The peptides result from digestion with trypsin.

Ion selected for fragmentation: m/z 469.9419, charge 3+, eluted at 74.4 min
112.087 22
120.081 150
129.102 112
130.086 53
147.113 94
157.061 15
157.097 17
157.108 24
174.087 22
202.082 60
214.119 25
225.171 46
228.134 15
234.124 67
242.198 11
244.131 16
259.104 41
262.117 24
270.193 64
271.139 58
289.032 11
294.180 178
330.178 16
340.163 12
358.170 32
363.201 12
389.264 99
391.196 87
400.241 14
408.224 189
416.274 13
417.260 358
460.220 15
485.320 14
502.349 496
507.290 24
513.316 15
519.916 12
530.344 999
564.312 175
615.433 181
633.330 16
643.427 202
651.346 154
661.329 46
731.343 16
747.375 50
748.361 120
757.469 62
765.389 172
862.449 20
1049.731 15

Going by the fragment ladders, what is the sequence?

From precursor m/z 469.9419 and charge 3+, the neutral mass comes to 1406.804 Da.

y ions read from the C-terminal end; the starting point is water plus a proton (19.018):
y1 147.113: +128.095 = K
y2 294.180: +147.067 = F
y3 408.224: +114.044 = N
y4 507.290: +99.066 = V
y5 564.312: +57.022 = G
y6 651.346: +87.034 = S
y7 765.389: +114.043 = N
Step from the last y ion to MH+: 642.42 = a gap of unknown composition

b series, read from the N-terminus, beginning at a proton (1.007):
b2 270.193: +269.186 = tentatively L/I + R, order unknown
b3 417.260: +147.067 = F
b4 530.344: +113.084 = L/I
b5 643.427: +113.083 = L/I
b6 757.469: +114.042 = N

From these steps alone: (269.186 Da)FLLNSGVNFK. Each L may be isoleucine.

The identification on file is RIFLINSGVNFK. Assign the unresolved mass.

The gap of 269.186 is RI, calculated 269.185.
Calculated mass 1406.803 Da; observed 1406.804 Da.

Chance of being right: 99%
Ion assignments:
147.113: y1+
294.180: y2+
408.224: y3+
507.290: y4+
564.312: y5+
651.346: y6+
765.389: y7+
270.193: b2+
417.260: b3+
530.344: b4+
643.427: b5+
757.469: b6+
129.102: y1-H2O+
130.086: y1-NH3+
391.196: y3-NH3+
633.330: y6-H2O+
747.375: y7-H2O+
748.361: y7-NH3+
513.316: b4-NH3+
242.198: a2+
389.264: a3+
502.349: a4+
615.433: a5+
157.097: int GV
174.087: int NS-CO
202.082: int NS
214.119: int VN
228.134: int IN
234.124: int NF-CO
244.131: int SGV
259.104: int NSG
262.117: int NF
271.139: int GVN
358.170: int NSGV
112.087: immonium R-NH3
120.081: immonium F